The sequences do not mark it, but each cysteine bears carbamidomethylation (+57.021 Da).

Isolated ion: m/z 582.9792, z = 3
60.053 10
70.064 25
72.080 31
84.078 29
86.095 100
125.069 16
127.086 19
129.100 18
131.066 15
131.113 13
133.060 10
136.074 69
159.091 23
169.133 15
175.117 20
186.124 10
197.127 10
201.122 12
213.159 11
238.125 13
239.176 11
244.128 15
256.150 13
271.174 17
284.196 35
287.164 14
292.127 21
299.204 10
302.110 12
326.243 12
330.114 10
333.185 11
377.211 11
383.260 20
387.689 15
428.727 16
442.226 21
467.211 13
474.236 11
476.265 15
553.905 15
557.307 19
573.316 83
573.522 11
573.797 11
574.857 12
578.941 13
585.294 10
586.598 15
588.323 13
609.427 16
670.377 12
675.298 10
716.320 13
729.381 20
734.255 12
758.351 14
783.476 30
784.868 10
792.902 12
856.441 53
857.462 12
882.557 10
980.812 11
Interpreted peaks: 70.064 is immonium P; 72.080 is immonium V; 86.095 is immonium L/I; 136.074 is immonium Y; 159.091 is immonium W; 175.117 is y1; 201.122 is internal-TV; 271.174 is y2-NH3; 287.164 is y5++; 292.127 is b3; 428.727 is y7++; 476.265 is y4; 573.316 is y5; 856.441 is y7
Ranked matches:
1. AGYLTVDK[+43.0058]PWPGMLR, tentative
Neutral mass: 1745.916 Da

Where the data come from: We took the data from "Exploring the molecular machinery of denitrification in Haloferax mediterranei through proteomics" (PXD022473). Origin (species): Haloferax mediterranei ATCC 33500. Conditions of this sample: strain: R-4 (ATCC 33500); material: membrane fraction (detergent micelles); genotype: wild type; treatment: anaerobic with 50 mM nitrate (denitrifying); time: 6 days anaerobic incubation; medium: 20% salt water with 0.5% yeast extract; extract: Triton X-100 solubilised membrane proteins; method: reversed-phase peptide LC, positive ESI QTOF, Auto MS/MS. Digestion was done with trypsin. How were the ions fragmented? By CID.